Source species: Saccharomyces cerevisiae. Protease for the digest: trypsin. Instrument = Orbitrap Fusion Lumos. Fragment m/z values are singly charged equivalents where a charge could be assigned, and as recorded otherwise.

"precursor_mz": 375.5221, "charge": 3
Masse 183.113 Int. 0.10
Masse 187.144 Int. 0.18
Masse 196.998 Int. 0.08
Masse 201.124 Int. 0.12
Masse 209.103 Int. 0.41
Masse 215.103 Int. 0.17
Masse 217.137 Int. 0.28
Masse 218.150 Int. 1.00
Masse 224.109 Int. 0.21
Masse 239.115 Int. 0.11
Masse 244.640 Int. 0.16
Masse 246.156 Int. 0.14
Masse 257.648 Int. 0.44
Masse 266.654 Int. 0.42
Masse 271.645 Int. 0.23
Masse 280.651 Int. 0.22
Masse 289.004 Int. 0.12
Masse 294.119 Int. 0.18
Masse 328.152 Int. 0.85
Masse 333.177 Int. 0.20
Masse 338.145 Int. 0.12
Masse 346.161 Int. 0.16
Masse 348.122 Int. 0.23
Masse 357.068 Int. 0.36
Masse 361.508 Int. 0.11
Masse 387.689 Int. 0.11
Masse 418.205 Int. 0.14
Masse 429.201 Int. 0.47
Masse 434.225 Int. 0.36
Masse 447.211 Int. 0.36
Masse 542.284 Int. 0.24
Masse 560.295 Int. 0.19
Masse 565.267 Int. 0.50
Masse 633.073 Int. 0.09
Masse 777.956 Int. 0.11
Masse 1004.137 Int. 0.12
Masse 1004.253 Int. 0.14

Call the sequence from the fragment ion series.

In neutral form, the 3+ precursor at m/z 375.5221 has a mass of 1123.544 Da.

y-ion series, C-terminus onward, starting at 19.018 (water plus a proton):
y2 218.150: +199.132 = a gap (could be A + K, in either order)
y3 333.177: +115.027 = D
y4 434.225: +101.048 = T
y5 565.267: +131.042 = M
Remainder from the last y ion to MH+: 559.28 = a stretch of undetermined residues

From the N-terminus, the b series, with one proton (1.007) as its origin:
b2 209.103: +208.096 = a gap (could be A + H, in either order)
b3 346.161: +137.058 = H
b4 447.211: +101.050 = T
b5 560.295: +113.084 = L/I

These steps get as far as [gap 208.096]HTLMTD[gap 199.132], leaving the gaps open. Mass does not tell L from I, so L stands for either.

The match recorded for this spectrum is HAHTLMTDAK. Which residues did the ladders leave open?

208.096: HA, 208.096 by calculation
199.132: AK, 199.132 by calculation
Calculated mass 1123.544 Da; observed 1123.544 Da.

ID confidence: almost certain
Fragment annotation: 218.150 = y2, 328.152 = b3-H2O, 565.267 = y5, 429.201 = b4-H2O, 209.103 = b2, 434.225 = y4, 447.211 = b4, 542.284 = b5-H2O, 271.645 = b5-H2O 2+, 348.122 = internal-MTD, 280.651 = b5 2+, 224.109 = b4 2+, 333.177 = y3, 560.295 = b5, 215.103 = b4-H2O 2+, 346.161 = b3, 201.124 = y2-NH3, 387.689 = b7-H2O 2+, 239.115 = internal-HT